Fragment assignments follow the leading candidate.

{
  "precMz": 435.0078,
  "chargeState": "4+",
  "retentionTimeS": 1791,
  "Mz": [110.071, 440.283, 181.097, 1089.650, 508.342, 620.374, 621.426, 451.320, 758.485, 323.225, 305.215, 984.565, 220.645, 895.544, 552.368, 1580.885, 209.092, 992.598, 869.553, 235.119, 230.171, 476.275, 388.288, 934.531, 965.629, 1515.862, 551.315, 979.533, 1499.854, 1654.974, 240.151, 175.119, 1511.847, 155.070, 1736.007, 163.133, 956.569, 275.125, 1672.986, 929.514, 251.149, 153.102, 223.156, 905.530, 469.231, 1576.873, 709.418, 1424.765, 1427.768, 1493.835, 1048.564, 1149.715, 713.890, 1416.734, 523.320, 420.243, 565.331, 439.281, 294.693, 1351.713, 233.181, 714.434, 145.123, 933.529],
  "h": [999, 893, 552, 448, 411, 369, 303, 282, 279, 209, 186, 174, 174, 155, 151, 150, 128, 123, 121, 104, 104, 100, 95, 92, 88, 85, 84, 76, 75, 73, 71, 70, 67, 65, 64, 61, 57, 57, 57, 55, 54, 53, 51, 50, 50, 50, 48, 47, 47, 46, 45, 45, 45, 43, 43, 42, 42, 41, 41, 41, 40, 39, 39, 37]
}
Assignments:
imm H: 110.071
internal T[-18.0106]P-CO: 153.102
internal T[-18.0106]P: 181.097
internal HL-CO: 223.156
internal PH: 235.119
internal HL: 251.149
internal HH: 275.125
tag ion: 305.215
a1: 440.283
y1: 451.320
internal PPHH: 469.231
y2: 508.342
a2: 523.320
b2: 551.315
a3: 620.374
y3: 621.426
y4: 758.485
y5: 895.544
b6: 979.533
y6: 992.598
y7: 1089.650
ID: [+304.2071]-YT[-18.0106]PPPHHLGK[+304.2071]
Certainty: high, 85%
Modifications: a TMTpro tag on the N-terminus, dehydration on T2 and a TMTpro tag on K10
Formula: C70[13C]14H127N17[15N]4O18
Precursor mass error: +0.1 ppm
Explained intensity: 63%
Bonds covered: 8 of 9
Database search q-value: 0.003
Measured neutral mass: 1736.002 Da
Residues the ladder does not order: Y1-T2

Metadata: Taxonomy: Rattus norvegicus. Recorded for this sample: material: hippocampus; time: young adult (8 weeks old at start); tmt mix: ethanol gavage and water gavage rats; fraction: 12. Digest: trypsin. Instrument for these spectra: Q Exactive HF.